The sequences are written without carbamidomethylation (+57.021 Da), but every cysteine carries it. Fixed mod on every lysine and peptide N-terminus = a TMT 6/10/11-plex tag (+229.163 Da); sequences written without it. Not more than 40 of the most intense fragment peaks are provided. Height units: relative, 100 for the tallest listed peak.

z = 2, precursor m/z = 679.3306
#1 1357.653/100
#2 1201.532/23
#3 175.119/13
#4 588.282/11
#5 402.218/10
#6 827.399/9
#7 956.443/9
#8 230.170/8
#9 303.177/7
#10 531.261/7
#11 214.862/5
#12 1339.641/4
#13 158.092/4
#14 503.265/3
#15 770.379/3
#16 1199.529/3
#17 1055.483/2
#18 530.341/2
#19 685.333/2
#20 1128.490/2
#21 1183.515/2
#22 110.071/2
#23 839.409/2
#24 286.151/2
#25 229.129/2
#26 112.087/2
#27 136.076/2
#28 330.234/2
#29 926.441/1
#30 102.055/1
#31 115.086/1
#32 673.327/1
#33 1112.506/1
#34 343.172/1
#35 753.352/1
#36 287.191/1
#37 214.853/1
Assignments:
102.055	imm(E)
112.087	imm(R-NH3)
158.092	y1-NH3
175.119	y1
229.129	y2-NH3
230.170	intact tag
286.151	y3-NH3
287.191	b1
303.177	y3
402.218	b2
503.265	a3
531.261	b3
588.282	b4
673.327	y7
685.333	b5
753.352	y8-NH3
770.379	y8
827.399	y9
839.409	b7
926.441	b8
956.443	y10
1055.483	b9
1112.506	b10
1357.653	precursor
Proposed sequence: GDEGPPGSEGAR
Posterior probability: 99%
Not ruled out: none found
Mods: only the fixed ones
Formula: C52[13C]4H89N16[15N]O22
Calculated mass: 1356.6473 Da
Precursor mass error: -0.5 ppm
Backbone bonds with an ion: 10 of 11
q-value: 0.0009
Protein: Collagen alpha-1(VI) chain (COL6A1, P12109)
Position in protein: 479-490
Taxon: Homo sapiens
Neutral mass: 1356.647 Da
Residues the ladder does not order: P6-G7

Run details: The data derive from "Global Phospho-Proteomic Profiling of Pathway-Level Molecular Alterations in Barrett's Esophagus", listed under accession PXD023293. Material from Homo sapiens was analysed. The sample: material: esophageal biopsy; multiplexed: Barrett's esophagus, paired adjacent normal and non-Barrett's control biopsies. The digestion used trypsin. The mass spectrometer was Q Exactive HF-X. Peaks come from MaxQuant's processed lists, in which most multiply charged fragments are given as 1+.